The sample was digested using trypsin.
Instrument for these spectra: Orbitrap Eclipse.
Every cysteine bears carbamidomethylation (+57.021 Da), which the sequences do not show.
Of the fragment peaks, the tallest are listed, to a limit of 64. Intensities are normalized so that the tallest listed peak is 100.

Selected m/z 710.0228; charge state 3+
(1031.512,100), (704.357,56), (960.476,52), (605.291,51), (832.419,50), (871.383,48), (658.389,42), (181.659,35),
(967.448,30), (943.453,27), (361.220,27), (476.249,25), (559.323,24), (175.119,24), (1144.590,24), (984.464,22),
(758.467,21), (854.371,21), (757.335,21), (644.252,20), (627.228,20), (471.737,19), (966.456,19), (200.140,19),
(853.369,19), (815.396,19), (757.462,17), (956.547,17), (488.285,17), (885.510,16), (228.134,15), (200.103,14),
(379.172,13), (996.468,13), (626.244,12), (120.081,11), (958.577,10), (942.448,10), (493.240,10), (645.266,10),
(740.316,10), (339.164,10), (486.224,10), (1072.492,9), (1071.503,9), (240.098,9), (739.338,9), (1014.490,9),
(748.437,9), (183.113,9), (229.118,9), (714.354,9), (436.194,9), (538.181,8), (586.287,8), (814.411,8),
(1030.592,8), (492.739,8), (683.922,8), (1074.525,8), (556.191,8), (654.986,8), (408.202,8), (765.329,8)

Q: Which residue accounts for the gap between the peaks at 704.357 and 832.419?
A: The distance between the peaks is 128.062, which fits the residue mass of glutamine (Q), 128.059.

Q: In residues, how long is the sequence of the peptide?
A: Its length is 19 residues.

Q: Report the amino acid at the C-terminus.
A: Residue: arginine (R).

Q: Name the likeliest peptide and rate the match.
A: QVDDDALNLLAQQVEDSVR - firm

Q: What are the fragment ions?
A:
175.119,y_1
200.103,AQ internal
200.140,a_2
228.134,b_2
229.118,VE internal
361.220,y_3
408.202,y_7-NH3++
471.737,y_8-H2O++
476.249,y_4
556.191,b_5-NH3
605.291,y_5
626.244,b_6-H2O
627.228,b_6-NH3
644.252,b_6
704.357,y_6
740.316,b_7-NH3
757.335,b_7
814.411,y_7-H2O
815.396,y_7-NH3
832.419,y_7
853.369,b_8-H2O
871.383,b_8
943.453,y_8-NH3
960.476,y_8
966.456,b_9-H2O
967.448,b_9-NH3
984.464,b_9
1014.490,y_9-NH3
1031.512,y_9
1144.590,y_10

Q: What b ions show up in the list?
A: b2, b6, b7, b8 and b9.

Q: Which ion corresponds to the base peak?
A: m/z 1031.512 is identified as y_9, representing the last 9 residues (AQQVEDSVR), charge 1+.

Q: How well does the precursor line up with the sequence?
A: With a calculated m/z of 710.0221, the error comes to +1.0 ppm.